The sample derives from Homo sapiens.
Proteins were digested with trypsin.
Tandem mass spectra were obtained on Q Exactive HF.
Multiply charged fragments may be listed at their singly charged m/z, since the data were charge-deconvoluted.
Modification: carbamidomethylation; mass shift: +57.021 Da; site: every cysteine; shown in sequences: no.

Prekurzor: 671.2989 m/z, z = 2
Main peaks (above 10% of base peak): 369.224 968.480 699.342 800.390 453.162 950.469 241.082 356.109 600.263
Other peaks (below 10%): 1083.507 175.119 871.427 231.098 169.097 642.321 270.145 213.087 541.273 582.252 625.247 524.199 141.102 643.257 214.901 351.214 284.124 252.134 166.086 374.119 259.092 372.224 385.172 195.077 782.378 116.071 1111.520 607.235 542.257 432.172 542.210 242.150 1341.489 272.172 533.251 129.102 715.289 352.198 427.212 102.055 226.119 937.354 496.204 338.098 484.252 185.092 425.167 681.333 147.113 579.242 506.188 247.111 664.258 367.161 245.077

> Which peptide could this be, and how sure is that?
1. EEDPATGTGDPPR | 0.99

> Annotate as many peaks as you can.
369.22  y3
968.48  y10
699.34  y7
800.39  y8
453.16  b4-H2O
950.47  y10-H2O
241.08  b2-H2O
356.11  b3-H2O
1083.51  y11
175.12  y1
871.43  y9
231.10  a2
169.10  int(PA)
642.32  y6
270.15  int(PAT)
213.09  int(DP)
541.27  y5
625.25  b6-H2O
524.20  b5-H2O
141.10  int(PA-CO)
643.26  b6
351.21  y3-H2O
284.12  int(DPA)
252.13  int(PAT-H2O)
374.12  b3
259.09  b2
385.17  int(DPAT)
782.38  y8-H2O
542.26  y11++
542.21  b5
272.17  y2
533.25  y11-H2O++
352.20  y3-NH3
427.21  y9-H2O++
102.06  a1
484.25  y4
185.09  int(DP-CO)
681.33  y7-H2O
367.16  int(GDPP)
245.08  int(ED)

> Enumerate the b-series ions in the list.
b2, b3, b5 and b6.